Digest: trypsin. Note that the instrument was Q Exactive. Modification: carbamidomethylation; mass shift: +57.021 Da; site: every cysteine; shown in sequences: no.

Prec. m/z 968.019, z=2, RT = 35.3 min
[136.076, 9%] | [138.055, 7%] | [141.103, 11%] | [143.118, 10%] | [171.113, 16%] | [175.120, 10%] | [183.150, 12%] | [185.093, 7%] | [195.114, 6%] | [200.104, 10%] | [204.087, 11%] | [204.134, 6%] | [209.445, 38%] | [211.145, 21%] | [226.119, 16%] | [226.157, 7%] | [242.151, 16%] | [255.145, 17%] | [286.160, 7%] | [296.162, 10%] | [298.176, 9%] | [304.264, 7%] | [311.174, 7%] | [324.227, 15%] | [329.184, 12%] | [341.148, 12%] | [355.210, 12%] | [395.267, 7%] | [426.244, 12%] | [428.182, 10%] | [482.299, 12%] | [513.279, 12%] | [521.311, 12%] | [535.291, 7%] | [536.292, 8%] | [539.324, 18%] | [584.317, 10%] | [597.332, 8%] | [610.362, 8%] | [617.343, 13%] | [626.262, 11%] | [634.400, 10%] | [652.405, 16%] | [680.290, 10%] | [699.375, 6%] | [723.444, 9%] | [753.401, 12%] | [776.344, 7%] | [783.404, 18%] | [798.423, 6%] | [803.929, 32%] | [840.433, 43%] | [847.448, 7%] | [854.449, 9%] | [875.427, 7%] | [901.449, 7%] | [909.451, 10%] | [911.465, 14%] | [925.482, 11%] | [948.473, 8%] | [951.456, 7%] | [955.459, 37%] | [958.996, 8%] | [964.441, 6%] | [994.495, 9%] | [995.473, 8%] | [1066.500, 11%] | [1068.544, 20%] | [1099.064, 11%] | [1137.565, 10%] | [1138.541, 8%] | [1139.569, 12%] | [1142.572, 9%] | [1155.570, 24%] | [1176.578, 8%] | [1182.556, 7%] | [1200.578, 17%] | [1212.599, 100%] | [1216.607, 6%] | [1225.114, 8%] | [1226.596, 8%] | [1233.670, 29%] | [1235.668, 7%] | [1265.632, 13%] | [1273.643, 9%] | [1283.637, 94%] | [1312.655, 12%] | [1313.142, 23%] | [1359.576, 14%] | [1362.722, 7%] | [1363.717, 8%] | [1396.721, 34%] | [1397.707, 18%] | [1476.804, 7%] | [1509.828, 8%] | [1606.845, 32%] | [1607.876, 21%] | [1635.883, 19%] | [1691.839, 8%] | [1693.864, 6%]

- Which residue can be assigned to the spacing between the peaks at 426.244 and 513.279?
  The residue matching the gap of 87.035 is serine (S), residue mass 87.032.

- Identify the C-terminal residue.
  Lysine, K.

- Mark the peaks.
    143.118 a2
  171.113 b2
  183.150 int(PL-CO)
  185.093 int(SP)
  200.104 int(AQ)
  211.145 int(PL)
  242.151 b3
  298.176 int(SPL)
  311.174 b4-H2O
  324.227 int(PLL)
  329.184 b4
  355.210 y3
  395.267 int(PLLA)
  426.244 y4
  513.279 y5
  521.311 b6-H2O
  539.324 b6
  584.317 y6
  634.400 b7-H2O
  652.405 b7
  723.444 b8
  783.404 y8
  803.929 y17++
  840.433 y9
  847.448 y18++
  955.459 y10
  1068.544 y11
  1137.565 y12-H2O
  1138.541 y12-NH3
  1155.570 y12
  1212.599 y13
  1265.632 y14-H2O
  1283.637 y14
  1396.721 y15
  1606.845 y17

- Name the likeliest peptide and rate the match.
  1. GLASPLLAGSLDGAQASAHAK | very high